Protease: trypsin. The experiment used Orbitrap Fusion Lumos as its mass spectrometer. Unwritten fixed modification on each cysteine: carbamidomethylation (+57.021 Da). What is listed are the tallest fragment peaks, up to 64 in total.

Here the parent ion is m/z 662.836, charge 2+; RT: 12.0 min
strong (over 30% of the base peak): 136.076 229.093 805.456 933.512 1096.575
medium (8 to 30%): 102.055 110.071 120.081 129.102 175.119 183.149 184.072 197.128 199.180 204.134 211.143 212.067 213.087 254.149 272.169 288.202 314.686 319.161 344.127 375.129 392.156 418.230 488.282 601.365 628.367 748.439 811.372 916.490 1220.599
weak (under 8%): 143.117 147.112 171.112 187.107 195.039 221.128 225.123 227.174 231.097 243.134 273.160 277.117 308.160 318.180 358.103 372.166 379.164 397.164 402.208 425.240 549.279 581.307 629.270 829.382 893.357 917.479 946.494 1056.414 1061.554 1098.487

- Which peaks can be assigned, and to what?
  102.055 imm(E) | 120.081 imm(F) | 136.076 imm(Y) | 175.119 y1 | 212.067 b2-17 | 225.123 int(EL-18) | 229.093 b2 | 243.134 int(EL) | 288.202 y2 | 318.180 int(GFL) | 375.129 b3-17 | 392.156 b3 | 488.282 y4 | 601.365 y5 | 748.439 y6 | 805.456 y7 | 916.490 y8-17 | 933.512 y8 | 1096.575 y9

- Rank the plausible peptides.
  NNYQGFLAELR (very strong, 99%)